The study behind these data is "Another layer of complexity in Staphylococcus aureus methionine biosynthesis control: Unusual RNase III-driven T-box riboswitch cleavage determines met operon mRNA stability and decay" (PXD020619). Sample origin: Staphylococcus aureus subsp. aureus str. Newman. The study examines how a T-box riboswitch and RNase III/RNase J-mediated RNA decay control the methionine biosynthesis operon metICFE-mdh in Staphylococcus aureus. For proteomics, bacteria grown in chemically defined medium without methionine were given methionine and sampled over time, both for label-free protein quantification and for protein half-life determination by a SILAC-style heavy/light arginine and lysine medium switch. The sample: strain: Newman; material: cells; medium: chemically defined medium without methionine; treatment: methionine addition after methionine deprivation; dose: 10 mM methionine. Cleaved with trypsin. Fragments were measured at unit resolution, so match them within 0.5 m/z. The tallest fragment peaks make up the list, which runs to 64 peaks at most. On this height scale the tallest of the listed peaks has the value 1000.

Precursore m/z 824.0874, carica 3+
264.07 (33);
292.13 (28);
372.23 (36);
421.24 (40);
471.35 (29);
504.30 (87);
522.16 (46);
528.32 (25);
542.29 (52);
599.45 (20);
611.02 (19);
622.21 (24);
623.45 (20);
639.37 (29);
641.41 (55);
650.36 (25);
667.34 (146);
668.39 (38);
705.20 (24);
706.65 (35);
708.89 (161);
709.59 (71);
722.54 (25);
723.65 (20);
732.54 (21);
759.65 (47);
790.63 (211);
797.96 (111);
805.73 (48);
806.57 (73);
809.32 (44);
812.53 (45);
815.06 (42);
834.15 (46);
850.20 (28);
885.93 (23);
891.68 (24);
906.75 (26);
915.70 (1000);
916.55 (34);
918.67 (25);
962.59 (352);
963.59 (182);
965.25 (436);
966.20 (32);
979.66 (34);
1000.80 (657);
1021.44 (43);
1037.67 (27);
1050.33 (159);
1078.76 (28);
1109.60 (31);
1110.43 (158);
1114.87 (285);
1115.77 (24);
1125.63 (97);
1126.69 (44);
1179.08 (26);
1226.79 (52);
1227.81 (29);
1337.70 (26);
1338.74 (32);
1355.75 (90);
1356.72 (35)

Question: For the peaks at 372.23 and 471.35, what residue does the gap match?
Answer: The interval measures 99.12 and matches valine (V), residue mass 99.07.

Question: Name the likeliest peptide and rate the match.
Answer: IEEVAVYSYPQLVEQHEITGR(+10)
Chance of being right: 99%

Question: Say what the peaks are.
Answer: b3 = 372.23, b4 = 471.35, b5 = 542.29, b6 = 641.41, y17³⁺ = 667.34, y12²⁺ = 708.89, y6 = 722.54, y13²⁺ = 790.63, y14²⁺ = 834.15, y15²⁺ = 915.70, y8-NH3 = 962.59, y8-NH3+i = 963.59, y16²⁺ = 965.25, y8 = 979.66, y17²⁺ = 1000.80, y18²⁺ = 1050.33, y19²⁺ or b19²⁺ = 1114.87, y20²⁺ = 1179.08

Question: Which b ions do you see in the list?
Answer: b3, b4, b5 and b6.

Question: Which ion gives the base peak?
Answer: m/z 915.70 is y15²⁺: the last 15 residues (YSYPQLVEQHEITGR), charge 2+.

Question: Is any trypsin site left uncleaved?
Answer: Count: 0.

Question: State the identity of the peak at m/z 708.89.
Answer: m/z 708.89 is due to y12²⁺, that is, the last 12 residues (PQLVEQHEITGR), charge 2+.